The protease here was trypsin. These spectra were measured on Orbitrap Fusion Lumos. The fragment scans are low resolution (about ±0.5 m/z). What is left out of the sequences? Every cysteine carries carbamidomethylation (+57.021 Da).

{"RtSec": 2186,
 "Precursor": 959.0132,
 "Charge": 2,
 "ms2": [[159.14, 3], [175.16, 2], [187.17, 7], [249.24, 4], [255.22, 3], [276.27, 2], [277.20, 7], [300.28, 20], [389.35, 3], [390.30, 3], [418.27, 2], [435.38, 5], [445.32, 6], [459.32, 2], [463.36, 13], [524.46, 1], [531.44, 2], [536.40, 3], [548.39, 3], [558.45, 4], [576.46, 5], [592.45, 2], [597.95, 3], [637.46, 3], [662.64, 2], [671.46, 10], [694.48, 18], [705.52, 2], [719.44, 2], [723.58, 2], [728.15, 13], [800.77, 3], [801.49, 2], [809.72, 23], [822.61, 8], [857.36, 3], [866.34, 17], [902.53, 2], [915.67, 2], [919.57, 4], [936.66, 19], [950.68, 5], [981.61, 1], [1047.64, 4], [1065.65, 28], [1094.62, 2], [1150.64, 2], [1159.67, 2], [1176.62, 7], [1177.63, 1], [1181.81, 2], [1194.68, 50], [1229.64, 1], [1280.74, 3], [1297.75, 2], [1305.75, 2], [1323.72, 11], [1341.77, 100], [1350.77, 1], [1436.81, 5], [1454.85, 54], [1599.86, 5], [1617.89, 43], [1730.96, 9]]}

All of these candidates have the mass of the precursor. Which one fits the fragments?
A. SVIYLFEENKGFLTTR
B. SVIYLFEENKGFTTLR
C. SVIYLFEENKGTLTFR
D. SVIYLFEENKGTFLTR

Answer: D

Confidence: 0.99
What each peak is:
1341.77	y11
1454.85	y12
1194.68	y10
1617.89	y13
1065.65	y9
809.72	y13^2
300.28	b3
936.66	y8
694.48	y6
866.34	y14^2
728.15	y12^2
463.36	b4
1323.72	y11-H2O
671.46	y11^2
1730.96	y14
822.61	y7
187.17	b2
1176.62	y10-H2O
445.32	b4-H2O
1436.81	y12-H2O
1599.86	y13-H2O
576.46	b5
435.38	a4
558.45	b5-H2O
1047.64	y9-H2O
919.57	y8-NH3
536.40	y4
159.14	a2
637.46	y5
597.95	y10^2
548.39	a5
1280.74	b11
389.35	y3
915.67	y15^2
705.52	b6-H2O
276.27	y2
175.16	y1
981.61	b8